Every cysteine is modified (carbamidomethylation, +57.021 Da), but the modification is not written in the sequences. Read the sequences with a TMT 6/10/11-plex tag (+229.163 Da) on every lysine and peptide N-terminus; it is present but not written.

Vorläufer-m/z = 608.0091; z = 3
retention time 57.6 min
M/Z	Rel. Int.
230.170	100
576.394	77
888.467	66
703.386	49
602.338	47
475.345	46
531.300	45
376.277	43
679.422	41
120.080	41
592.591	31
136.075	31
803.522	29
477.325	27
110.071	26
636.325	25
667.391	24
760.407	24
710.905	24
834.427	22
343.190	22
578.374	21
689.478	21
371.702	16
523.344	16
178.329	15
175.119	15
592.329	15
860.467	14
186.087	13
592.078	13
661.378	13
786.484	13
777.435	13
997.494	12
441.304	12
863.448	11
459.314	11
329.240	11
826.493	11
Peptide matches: {"VSDATGQMNLTKV": "99%"}
PTMs: only the fixed ones; Precursor mass error: -0.9 ppm; Cleavages seen: 10 of 12; Source protein: Macrophage-capping protein (CAPG, P40121); Taxon: Homo sapiens; Precursor neutral mass: 1821.005 Da
Marked peaks: cleaved tag = 230.17, b1 = 329.24, y2 = 475.35, b3 = 531.30, y3 = 576.39, b4 = 602.34, y4 = 689.48, b5 = 703.39, b6 = 760.41, y5 = 803.52, a7 = 860.47, b7 = 888.47

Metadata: The sample material stems from Homo sapiens. Conditions of this sample: material: cultured cells. Cleaved with trypsin. MS instrument: Orbitrap Fusion Lumos | fragmentation: HCD.